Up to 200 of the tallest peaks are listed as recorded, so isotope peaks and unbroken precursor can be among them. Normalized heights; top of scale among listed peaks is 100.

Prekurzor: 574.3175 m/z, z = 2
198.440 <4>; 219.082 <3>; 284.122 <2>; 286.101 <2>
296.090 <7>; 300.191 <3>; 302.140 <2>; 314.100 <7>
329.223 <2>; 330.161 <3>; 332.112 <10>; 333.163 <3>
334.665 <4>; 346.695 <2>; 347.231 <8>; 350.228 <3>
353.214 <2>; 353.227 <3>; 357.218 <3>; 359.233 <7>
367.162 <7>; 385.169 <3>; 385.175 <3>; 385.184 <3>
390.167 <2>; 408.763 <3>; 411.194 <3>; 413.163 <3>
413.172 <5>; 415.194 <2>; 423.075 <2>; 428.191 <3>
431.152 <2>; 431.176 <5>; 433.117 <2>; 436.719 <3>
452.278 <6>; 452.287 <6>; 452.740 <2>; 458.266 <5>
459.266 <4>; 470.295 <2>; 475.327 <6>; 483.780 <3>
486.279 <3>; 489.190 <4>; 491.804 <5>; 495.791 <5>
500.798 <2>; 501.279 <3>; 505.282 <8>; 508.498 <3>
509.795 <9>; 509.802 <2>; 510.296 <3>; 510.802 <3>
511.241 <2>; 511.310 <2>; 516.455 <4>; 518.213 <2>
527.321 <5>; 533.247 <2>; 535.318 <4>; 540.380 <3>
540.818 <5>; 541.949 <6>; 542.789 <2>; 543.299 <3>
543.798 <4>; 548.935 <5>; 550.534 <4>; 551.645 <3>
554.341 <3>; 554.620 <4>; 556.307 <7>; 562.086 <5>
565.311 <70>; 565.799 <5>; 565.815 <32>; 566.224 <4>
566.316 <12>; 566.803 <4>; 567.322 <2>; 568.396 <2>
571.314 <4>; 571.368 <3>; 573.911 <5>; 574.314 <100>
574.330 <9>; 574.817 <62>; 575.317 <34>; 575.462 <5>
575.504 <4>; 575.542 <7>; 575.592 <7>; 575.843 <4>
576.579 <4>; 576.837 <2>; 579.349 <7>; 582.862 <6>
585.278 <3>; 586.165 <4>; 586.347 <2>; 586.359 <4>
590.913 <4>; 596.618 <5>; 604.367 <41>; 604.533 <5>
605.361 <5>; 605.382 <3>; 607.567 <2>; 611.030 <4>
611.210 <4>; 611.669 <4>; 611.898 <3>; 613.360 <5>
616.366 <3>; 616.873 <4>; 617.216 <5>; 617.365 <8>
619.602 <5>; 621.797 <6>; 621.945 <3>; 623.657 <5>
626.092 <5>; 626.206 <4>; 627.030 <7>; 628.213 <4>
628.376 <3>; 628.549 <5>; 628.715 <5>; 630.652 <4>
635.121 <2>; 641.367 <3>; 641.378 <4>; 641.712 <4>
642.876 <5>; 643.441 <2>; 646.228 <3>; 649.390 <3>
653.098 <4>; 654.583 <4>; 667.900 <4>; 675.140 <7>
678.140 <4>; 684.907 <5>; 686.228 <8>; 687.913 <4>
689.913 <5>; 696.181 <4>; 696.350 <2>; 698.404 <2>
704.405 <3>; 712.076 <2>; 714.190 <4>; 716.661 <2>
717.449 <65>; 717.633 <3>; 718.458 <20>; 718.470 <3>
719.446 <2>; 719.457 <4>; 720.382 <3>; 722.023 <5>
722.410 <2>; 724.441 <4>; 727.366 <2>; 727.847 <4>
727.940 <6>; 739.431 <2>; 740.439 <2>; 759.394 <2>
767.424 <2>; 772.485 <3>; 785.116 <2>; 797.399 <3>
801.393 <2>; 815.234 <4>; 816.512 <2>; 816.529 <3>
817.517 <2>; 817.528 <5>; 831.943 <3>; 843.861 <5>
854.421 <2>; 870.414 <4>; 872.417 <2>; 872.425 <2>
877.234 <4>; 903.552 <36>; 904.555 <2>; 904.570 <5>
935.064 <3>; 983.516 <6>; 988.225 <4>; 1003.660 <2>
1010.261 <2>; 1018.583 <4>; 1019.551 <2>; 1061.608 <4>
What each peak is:
mz,ion
300.19,int(SVI)
314.10,b3-H2O
329.22,y3-H2O
332.11,b3
347.23,y3
350.23,y6-H2O(2+)
359.23,y6(2+)
408.76,y7(2+)
413.17,b4-H2O
431.18,b4
452.28,y8(2+)
458.27,int(IEKS)
475.33,y4
500.80,y9-H2O(2+)
501.28,y9-NH3(2+)
509.80,y9(2+)
510.30,y9(2+) isotope
510.80,y9(2+) 2nd isotope
565.31,prec-H2O(2+)
565.80,prec-NH3(2+)
565.82,prec-H2O(2+) isotope
566.32,prec-H2O(2+) 2nd isotope
574.31,prec(2+)
574.82,prec(2+) isotope
575.32,prec(2+) 2nd isotope
586.36,y5-H2O
604.37,y5
717.45,y6
718.46,y6 isotope
719.46,y6 2nd isotope
801.39,b7
816.53,y7
870.41,b8-H2O
903.55,y8
904.56,y8 isotope
983.52,b9-H2O
1018.58,y9
Rank 1: EDSVIEKSLK
Assignment confidence: high, 99%
Molecular formula: C49H86N12O19; Mass error: +6.3 ppm; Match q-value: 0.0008; From protein: Mitochondrial proton/calcium exchanger protein (Letm1, Q9Z2I0); Measured neutral mass: 1146.620 Da; Order not fixed by the main ion series: S8-K10

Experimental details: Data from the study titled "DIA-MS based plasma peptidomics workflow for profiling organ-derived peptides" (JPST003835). This sample is of Mus musculus origin. Conditions of this sample: material: liver; extract: endogenous peptide extract. No protease digestion was performed before the peptides were measured. Analysis was carried out on timsTOF HT.